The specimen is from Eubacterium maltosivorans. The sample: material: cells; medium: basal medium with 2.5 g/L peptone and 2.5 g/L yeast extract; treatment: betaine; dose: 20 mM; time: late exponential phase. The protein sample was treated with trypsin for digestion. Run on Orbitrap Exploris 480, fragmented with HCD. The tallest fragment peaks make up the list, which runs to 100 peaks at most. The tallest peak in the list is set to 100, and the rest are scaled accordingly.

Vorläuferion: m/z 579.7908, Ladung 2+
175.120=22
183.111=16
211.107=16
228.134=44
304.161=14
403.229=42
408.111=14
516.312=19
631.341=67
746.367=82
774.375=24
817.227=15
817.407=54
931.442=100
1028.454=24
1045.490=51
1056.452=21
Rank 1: INNADDIVER, high
Formula: C47H79N15O19
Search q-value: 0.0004
Neutral mass: 1157.567 Da
Explained peaks:
175.120 → y_1+
211.107 → b_2-NH3+
228.134 → b_2+
304.161 → y_2+
403.229 → y_3+
516.312 → y_4+
631.341 → y_5+
746.367 → y_6+
817.407 → y_7+
931.442 → y_8+
1045.490 → y_9+